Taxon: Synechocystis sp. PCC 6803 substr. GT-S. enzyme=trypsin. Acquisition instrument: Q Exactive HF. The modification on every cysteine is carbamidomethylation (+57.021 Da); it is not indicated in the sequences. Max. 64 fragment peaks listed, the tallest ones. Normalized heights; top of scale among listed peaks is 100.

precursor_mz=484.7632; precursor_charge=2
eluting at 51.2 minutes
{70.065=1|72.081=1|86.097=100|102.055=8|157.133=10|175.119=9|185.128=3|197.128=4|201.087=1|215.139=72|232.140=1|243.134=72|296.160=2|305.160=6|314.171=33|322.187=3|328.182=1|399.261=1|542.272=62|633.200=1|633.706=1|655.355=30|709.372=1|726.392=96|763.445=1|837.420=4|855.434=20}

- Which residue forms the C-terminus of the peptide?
  Arginine, written R.

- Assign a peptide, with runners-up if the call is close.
  1) LEAIGYFR - 0.99

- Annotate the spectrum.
  175.119 = y1, 322.187 = y2, 542.272 = y4, 655.355 = y5, 328.182 = y5^2, 726.392 = y6, 855.434 = y7, 243.134 = b2, 314.171 = b3, 305.160 = y2-NH3, 709.372 = y6-NH3, 837.420 = y7-H2O, 296.160 = b3-H2O, 215.139 = a2, 157.133 = int. AI-CO, 185.128 = int. AI, 201.087 = int. EA, 86.097 = imm. L/I, 102.055 = imm. E